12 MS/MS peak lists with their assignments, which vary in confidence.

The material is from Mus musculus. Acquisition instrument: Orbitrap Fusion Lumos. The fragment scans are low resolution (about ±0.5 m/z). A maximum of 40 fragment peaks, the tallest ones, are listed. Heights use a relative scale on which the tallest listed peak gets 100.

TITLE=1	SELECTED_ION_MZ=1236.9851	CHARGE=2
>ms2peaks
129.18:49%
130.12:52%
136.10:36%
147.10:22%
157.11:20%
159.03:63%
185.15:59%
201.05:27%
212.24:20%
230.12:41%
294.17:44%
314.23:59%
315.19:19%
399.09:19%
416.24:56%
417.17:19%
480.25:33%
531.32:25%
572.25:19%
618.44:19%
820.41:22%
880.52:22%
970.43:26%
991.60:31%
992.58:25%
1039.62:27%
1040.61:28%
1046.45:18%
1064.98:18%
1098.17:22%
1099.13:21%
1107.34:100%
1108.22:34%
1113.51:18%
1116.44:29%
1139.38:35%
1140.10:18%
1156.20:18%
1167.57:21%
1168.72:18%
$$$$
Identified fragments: none
Interpretation: unassigned
Measured neutral mass: 2471.956 Da

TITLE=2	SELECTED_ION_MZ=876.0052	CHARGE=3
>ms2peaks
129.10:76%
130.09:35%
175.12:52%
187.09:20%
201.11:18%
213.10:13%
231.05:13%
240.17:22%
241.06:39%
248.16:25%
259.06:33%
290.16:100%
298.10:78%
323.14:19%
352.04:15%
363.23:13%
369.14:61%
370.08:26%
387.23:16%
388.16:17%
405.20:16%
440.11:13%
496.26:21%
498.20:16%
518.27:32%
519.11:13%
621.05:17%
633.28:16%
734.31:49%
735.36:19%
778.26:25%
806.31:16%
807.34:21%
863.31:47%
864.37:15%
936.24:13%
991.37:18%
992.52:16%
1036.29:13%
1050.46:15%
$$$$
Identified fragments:
| m/z | ion |
|---|---|
| 175.12 | y1 +R |
| 290.16 | y2 +D |
| 405.20 | y3 +D |
| 518.27 | y4 +I |
| 633.28 | y5 +D |
| 734.31 | y6 +T |
| 863.31 | y7 +E |
| 991.37 | y8 +K |
| 496.26 | y8++ |
| 298.10 | b3 +[-18.0106]-EGE |
| 369.14 | b4 +A |
| 440.11 | b5 +A |
| 806.31 | b9 |
| 1036.29 | b11 +ET |
| 387.23 | y3-H2O |
| 388.16 | y3-NH3 |
| 519.11 | y4 13C |
| 735.36 | y6 13C |
| 864.37 | y7 13C |
Interpretation: [-18.0106]-EGEAAGGDHETES[+79.9663]TSDKETDIDDR (0.35); [-18.0106]-EGEAAGGDHETEST[+79.9663]SDKETDIDDR (0.25); [-18.0106]-EGEAAGGDHETESTS[+79.9663]DKETDIDDR (0.25); [-18.0106]-EGEAAGGDHET[+79.9663]ESTSDKETDIDDR (0.10)
Same sequence; the site is what is uncertain.
Species: Mus musculus; Measured neutral mass: 2624.994 Da

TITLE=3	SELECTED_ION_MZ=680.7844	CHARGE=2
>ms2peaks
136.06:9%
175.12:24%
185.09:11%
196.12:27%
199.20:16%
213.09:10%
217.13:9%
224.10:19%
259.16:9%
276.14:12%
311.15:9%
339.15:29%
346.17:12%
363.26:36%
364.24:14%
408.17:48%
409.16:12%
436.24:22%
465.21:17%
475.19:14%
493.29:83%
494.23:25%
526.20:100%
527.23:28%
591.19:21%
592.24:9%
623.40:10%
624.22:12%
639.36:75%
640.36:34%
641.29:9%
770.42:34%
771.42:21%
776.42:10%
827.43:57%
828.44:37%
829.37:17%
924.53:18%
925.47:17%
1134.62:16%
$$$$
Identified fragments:
| m/z | ion |
|---|---|
| 175.12 | y1 +R |
| 276.14 | y2 +T |
| 363.26 | y3 +S |
| 526.20 | y4 +Y |
| 639.36 | y5 +I |
| 770.42 | y6 +M |
| 827.43 | y7 +G |
| 924.53 | y8 +P |
| 213.09 | b2 +[-17.0265]-QT |
| 591.19 | b6 |
| 259.16 | y2-NH3 |
| 346.17 | y3-NH3 |
| 196.12 | b2-NH3 |
| 339.15 | b4-H3PO4 |
| 436.24 | b5-H3PO4 |
| 493.29 | b6-H3PO4 |
| 624.22 | b7-H3PO4 |
| 185.09 | a2 |
| 136.06 | imm. Y |
| 494.23 | b6-H3PO4 13C |
| 527.23 | y4 13C |
| 592.24 | b6 13C |
| 640.36 | y5 13C |
| 771.42 | y6 13C |
| 828.44 | y7 13C |
Interpretation: [-17.0265]-QTGS[+79.9663]PGMIYSTR (0.99)
Precursor mass error: +0.9 ppm; Explained intensity: 76%; Species: Mus musculus; Measured neutral mass: 1359.554 Da

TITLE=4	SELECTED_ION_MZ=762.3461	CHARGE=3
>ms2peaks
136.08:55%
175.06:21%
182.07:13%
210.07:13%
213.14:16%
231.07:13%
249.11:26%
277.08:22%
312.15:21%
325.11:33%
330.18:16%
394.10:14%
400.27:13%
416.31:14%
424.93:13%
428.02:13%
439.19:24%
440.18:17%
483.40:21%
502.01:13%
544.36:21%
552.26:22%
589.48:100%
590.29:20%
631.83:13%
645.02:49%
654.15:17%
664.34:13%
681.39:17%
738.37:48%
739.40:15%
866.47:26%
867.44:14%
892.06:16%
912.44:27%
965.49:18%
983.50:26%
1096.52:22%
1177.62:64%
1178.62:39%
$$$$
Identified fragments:
| m/z | ion |
|---|---|
| 175.06 | y1 +R |
| 416.31 | y4 +VAA |
| 544.36 | y5 +Q |
| 681.39 | y6 +H |
| 738.37 | y7 +G |
| 866.47 | y8 +Q |
| 965.49 | y9 +V |
| 483.40 | y9++ |
| 1177.62 | y11 +PD |
| 589.48 | y11++ |
| 312.15 | b3 +[-17.0265]-QSL |
| 664.34 | y6-NH3 |
| 645.02 | y12-H2O++ |
| 182.07 | b2-NH3 |
| 654.15 | y12++ or b7-H3PO4 |
| 739.40 | y7 13C |
| 867.44 | y8 13C |
| 1178.62 | y11 13C |
Interpretation: [-17.0265]-QSLS[+79.9663]SADNLEPDVQGHQVAAR (0.50); [-17.0265]-QSLSS[+79.9663]ADNLEPDVQGHQVAAR (0.50)
Same sequence; the site is what is uncertain.
Species: Mus musculus; Measured neutral mass: 2284.016 Da

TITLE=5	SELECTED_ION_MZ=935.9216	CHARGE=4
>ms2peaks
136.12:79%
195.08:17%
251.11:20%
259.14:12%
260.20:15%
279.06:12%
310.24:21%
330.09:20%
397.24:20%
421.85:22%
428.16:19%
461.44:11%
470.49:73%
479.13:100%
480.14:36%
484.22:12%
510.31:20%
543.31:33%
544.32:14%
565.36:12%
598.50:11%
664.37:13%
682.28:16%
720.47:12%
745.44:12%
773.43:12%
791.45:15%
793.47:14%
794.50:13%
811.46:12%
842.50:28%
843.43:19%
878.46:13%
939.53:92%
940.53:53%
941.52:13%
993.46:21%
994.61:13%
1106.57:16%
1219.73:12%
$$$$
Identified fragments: none
Interpretation: unknown
Measured neutral mass: 3739.657 Da

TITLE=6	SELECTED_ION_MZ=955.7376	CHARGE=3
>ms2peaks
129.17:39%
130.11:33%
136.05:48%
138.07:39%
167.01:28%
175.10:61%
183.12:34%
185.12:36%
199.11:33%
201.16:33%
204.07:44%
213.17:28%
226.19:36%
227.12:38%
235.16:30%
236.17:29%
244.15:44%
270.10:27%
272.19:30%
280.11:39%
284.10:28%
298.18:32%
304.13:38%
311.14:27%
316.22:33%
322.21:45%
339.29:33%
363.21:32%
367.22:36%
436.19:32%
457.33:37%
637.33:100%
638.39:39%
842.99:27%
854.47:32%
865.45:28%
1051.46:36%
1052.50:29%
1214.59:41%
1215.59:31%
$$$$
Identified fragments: none
Interpretation: no reliable match
Measured neutral mass: 2864.191 Da

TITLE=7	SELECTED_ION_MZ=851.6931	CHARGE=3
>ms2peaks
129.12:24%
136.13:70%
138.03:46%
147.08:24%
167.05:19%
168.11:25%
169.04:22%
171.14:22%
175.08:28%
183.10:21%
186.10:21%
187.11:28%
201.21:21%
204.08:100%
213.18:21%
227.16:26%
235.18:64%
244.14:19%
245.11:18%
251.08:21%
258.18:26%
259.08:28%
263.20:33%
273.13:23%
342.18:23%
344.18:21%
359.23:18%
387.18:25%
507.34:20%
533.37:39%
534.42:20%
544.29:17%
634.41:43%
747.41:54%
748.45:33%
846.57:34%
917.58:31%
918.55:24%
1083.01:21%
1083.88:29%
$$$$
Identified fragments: none
Interpretation: none found
Measured neutral mass: 2552.057 Da

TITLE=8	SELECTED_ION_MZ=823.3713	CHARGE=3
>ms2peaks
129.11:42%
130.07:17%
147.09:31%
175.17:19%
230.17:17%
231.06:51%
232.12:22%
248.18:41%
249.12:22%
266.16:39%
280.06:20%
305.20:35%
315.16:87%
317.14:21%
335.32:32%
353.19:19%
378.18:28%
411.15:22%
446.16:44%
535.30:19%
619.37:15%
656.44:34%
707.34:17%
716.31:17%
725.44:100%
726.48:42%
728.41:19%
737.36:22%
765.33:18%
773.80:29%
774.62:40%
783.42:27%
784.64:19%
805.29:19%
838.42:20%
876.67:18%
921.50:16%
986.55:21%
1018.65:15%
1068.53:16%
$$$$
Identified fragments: none
Interpretation: no confident match
Measured neutral mass: 2467.092 Da

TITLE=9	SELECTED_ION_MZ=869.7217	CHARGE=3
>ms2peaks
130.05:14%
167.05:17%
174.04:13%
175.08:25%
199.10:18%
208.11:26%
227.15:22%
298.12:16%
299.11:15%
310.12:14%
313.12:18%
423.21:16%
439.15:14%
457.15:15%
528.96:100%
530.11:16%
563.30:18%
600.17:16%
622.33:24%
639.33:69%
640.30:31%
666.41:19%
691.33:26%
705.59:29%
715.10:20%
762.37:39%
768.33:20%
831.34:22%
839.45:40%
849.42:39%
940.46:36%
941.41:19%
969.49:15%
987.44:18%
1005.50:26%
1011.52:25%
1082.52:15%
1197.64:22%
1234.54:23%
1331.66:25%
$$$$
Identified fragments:
| m/z | ion |
|---|---|
| 175.08 | y1 +R |
| 639.33 | y5 |
| 768.33 | y6 +E |
| 839.45 | y7 +A |
| 940.46 | y8 +T |
| 1011.52 | y9 +A |
| 1082.52 | y10 +A |
| 1197.64 | y11 +D |
| 563.30 | b6 |
| 691.33 | b7 +Q |
| 762.37 | b8 +A |
| 849.42 | b9 +S |
| 622.33 | y5-NH3 |
| 831.34 | b9-H2O |
| 1005.50 | b11-H3PO4 |
| 640.30 | y5 13C |
| 941.41 | y8 13C |
Interpretation: [-18.0106]-ETAAAHQASSS[+79.9663]PPIDAATAEPYGFR (0.75); [-18.0106]-ETAAAHQASS[+79.9663]SPPIDAATAEPYGFR (0.15); [-18.0106]-ETAAAHQAS[+79.9663]SSPPIDAATAEPYGFR (0.05)
Same sequence; the site is what is uncertain.
Species: Mus musculus; Measured neutral mass: 2606.143 Da

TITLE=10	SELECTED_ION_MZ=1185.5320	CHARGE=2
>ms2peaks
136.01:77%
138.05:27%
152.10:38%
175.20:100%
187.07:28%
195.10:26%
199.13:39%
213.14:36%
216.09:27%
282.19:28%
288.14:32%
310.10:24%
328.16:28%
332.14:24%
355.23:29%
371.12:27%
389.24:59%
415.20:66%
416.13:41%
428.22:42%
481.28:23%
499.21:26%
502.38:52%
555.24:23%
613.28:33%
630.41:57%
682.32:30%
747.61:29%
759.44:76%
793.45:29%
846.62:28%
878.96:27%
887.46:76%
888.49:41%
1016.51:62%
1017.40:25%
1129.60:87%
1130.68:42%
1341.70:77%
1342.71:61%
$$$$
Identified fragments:
| m/z | ion |
|---|---|
| 175.20 | y1 +R |
| 288.14 | y2 +I |
| 389.24 | y3 +T |
| 502.38 | y4 +L |
| 630.41 | y5 +Q |
| 759.44 | y6 +E |
| 887.46 | y7 +Q |
| 1016.51 | y8 +E |
| 1129.60 | y9 +L |
| 1341.70 | y11 +PD |
| 332.14 | b3 +ETT |
| 213.14 | b2-H2O |
| 371.12 | b4-H2O |
| 428.22 | b5-H2O |
| 499.21 | b6-H2O |
| 888.49 | y7 13C |
| 1017.40 | y8 13C |
| 1130.68 | y9 13C |
| 1342.71 | y11 13C |
Interpretation: ETTGGAPTM[+15.9949]S[+79.9663]PDLEQEQLTIR (0.60); ETTGGAPT[+79.9663]M[+15.9949]SPDLEQEQLTIR (0.15); ET[+79.9663]TGGAPTM[+15.9949]SPDLEQEQLTIR (0.10); ETT[+79.9663]GGAPTM[+15.9949]SPDLEQEQLTIR (0.10)
Same sequence; the site is what is uncertain.
Species: Mus musculus; Measured neutral mass: 2369.049 Da

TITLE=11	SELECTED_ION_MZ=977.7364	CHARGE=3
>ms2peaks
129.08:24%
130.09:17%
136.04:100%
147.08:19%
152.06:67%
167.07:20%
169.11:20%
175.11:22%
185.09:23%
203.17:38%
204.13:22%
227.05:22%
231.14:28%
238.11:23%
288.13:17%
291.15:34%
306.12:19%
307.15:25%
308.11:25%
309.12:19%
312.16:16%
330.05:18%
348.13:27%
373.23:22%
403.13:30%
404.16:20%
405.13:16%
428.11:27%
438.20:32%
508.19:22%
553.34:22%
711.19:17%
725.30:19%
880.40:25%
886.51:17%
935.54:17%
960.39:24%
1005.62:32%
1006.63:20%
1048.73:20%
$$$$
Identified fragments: none
Interpretation: unknown
Measured neutral mass: 2930.187 Da

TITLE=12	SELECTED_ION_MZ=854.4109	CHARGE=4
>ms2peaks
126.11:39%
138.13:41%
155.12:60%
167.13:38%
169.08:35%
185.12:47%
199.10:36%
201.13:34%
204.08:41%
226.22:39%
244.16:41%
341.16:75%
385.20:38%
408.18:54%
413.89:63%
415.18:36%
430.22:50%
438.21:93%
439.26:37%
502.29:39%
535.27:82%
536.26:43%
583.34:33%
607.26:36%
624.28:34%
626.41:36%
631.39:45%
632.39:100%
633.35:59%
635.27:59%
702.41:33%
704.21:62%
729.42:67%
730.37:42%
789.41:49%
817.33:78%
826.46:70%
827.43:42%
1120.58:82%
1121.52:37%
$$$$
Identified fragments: none
Interpretation: no confident match
Measured neutral mass: 3413.614 Da